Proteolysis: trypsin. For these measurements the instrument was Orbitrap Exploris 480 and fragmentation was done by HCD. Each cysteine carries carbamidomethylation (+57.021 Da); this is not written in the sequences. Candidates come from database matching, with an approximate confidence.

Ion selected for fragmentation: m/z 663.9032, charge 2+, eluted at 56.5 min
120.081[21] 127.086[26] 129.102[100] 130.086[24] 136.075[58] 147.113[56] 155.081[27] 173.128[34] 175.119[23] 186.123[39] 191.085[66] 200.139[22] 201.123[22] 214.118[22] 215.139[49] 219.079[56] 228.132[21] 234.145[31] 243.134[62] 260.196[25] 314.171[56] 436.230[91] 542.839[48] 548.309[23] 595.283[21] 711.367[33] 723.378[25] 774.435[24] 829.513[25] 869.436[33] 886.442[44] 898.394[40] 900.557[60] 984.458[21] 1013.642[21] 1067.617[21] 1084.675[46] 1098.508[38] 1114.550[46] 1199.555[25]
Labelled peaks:
- 147.113: y1+ +K
- 260.196: y2+ +L
- 829.513: y7+
- 900.557: y8+ +A
- 1013.642: y9+ +L
- 1084.675: y10+ +A
- 542.839: y10++
- 243.134: b2+ +LE
- 314.171: b3+ +A
- 1067.617: b10+
- 129.102: y1-H2O+
- 130.086: y1-NH3+
- 215.139: a2+
Proposed sequence: LEALANDKVILK (99%)
Modifications: none | Elemental formula: C60H107N15O18 | Calculated monoisotopic mass: 1325.7919 Da | Intensity explained: 39% | Backbone bonds with an ion: 6 of 11 | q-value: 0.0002 | Residues whose order the peaks leave open: L1-E2, N6-I10
Likely also present: M(+15.99)ATIDKLTNDGTYSNLSK (3+, m/z 663.32): b2+ 219.079, y2+ 234.145, y6+ 711.367, y8+ 869.436, y9+ 984.458, y10+ 1098.508, y11+ 1199.555